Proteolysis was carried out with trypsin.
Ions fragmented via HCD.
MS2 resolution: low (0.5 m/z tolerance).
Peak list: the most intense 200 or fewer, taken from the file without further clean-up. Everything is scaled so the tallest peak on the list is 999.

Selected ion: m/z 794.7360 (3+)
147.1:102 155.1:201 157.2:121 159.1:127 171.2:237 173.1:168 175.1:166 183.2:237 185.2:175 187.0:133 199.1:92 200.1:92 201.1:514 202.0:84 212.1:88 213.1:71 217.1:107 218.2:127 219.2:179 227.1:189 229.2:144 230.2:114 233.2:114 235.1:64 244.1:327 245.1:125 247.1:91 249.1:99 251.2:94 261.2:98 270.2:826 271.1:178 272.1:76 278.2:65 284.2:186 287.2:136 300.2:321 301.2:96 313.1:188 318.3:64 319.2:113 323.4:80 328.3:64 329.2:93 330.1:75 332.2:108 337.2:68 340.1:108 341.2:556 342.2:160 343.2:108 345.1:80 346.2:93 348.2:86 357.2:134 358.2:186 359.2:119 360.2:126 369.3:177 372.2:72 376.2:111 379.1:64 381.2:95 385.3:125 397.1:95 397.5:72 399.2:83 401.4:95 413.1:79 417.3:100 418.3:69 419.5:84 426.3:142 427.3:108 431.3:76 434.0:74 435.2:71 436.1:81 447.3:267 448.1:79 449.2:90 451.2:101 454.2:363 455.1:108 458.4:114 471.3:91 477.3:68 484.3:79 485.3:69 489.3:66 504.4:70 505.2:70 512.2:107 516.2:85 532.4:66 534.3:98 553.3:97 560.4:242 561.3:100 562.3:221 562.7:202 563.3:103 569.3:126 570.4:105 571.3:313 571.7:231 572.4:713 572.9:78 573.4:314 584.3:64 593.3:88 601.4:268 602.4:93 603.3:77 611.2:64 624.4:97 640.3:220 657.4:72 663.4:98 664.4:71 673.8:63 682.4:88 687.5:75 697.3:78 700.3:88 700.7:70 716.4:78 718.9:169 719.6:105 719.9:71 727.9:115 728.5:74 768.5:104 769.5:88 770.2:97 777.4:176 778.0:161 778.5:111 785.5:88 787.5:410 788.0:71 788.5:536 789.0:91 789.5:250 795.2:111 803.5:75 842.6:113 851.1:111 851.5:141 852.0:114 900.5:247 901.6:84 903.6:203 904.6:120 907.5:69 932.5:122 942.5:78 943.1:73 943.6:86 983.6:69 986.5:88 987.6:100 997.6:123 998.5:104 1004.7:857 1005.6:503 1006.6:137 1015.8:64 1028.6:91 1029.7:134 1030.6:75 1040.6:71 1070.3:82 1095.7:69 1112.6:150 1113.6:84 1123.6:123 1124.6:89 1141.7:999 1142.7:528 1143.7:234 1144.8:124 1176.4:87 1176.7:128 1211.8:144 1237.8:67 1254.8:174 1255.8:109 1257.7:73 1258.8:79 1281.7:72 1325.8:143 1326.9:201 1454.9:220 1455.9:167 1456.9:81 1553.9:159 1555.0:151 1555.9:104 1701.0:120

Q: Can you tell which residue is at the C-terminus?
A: That is arginine (R).

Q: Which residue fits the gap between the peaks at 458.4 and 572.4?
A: A difference of 114.0 is observed; it matches asparagine (N), residue mass 114.0.

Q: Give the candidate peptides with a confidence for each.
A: LDPGDALFVEAIHTDTDNLGIR
Confidence: 99%

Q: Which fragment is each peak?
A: 1141.7 (y10) | 1004.7 (y9) | 270.2 (y2-18) | 572.4 (y5) | 788.5 (y7) | 1142.7 (y10 M+1) | 201.1 (a2) | 1005.6 (y9 M+1) | 571.3 (y10(2+)) | 1454.9 (y13) | 903.6 (y8) | 777.4 (y14(2+)) | 1254.8 (y11) | 1455.9 (y13 M+1) | 175.1 (y1) | 1553.9 (y14) | 1555.0 (y14 M+1) | 229.2 (b2) | 1325.8 (y12) | 569.3 (b6) | 904.6 (y8 M+1) | 1701.0 (y15) | 727.9 (y13(2+)) | 458.4 (y4) | 851.1 (y15(2+)) | 1255.8 (y11 M+1) | 663.4 (y12(2+)) | 682.4 (b7) | 345.1 (y3) | 687.5 (y6) | 943.1 (y17(2+)) | 907.5 (y16(2+)) | 1095.7 (b21-18(2+)) | 328.3 (y3-17)

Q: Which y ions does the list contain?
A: y1, y3, y4, y5, y6, y7, y8, y9, y10, y11, y12, y13, y14, y15, y16 and y17.

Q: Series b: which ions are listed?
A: b2, b6 and b7.

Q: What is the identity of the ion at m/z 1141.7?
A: The signal at m/z 1141.7 is annotated y10: the last 10 residues (HTDTDNLGIR), charge 1+.

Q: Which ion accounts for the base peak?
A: m/z 1141.7 is y10: the last 10 residues (HTDTDNLGIR), charge 1+.